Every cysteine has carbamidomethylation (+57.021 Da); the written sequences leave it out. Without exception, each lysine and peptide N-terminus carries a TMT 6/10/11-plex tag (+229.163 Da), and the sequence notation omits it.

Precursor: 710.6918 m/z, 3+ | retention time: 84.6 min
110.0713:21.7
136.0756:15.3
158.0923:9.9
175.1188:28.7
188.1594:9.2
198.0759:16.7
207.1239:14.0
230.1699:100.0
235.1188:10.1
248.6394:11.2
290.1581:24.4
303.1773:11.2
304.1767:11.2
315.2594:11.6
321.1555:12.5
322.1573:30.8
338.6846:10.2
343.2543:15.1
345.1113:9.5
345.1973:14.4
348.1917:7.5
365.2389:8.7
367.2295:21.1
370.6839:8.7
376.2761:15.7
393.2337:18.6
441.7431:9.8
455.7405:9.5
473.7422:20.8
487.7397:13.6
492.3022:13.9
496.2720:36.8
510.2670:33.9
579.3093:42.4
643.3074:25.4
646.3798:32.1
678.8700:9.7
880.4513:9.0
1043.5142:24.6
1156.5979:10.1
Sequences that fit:
1. HEM[+15.9949]PPHIYAIADTAYR [0.99]
Chemical formula: C93[13C]4H145N24[15N]O27S; Monoisotopic mass: 2129.0567 Da; Error: -1.5 ppm; Share of listed intensity explained: 64%; Backbone bonds with an ion: 9 of 15
What each peak is:
110.0713:21.7 = imm(H)
136.0756:15.3 = imm(Y)
158.0923:9.9 = y1-NH3
175.1188:28.7 = y1
188.1594:9.2 = unknown
198.0759:16.7 = unknown
207.1239:14.0 = int PH-CO
230.1699:100.0 = intact tag
235.1188:10.1 = int PH
248.6394:11.2 = b2++
290.1581:24.4 = unknown
303.1773:11.2 = unknown
304.1767:11.2 = unknown
315.2594:11.6 = unknown
321.1555:12.5 = y2-NH3
322.1573:30.8 = b3++
338.6846:10.2 = unknown
343.2543:15.1 = unknown
345.1113:9.5 = unknown
345.1973:14.4 = unknown
348.1917:7.5 = int IYA
365.2389:8.7 = unknown
367.2295:21.1 = b1
370.6839:8.7 = b4++
376.2761:15.7 = unknown
393.2337:18.6 = unknown
441.7431:9.8 = unknown
455.7405:9.5 = unknown
473.7422:20.8 = unknown
487.7397:13.6 = b6++
492.3022:13.9 = unknown
496.2720:36.8 = b2
510.2670:33.9 = y4
579.3093:42.4 = b3-CH4SO
643.3074:25.4 = b3
646.3798:32.1 = unknown
678.8700:9.7 = unknown
880.4513:9.0 = y8
1043.5142:24.6 = y9
1156.5979:10.1 = y10

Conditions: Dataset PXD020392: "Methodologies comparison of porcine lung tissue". The sample was taken from Sus scrofa domesticus. The sample: material: lung tissue; tmt mix: control and hydrogen sulfide inhalation lung samples; fraction: fraction 4. Protein cleavage by trypsin. Instrument: Orbitrap Fusion Lumos; fragmentation: HCD.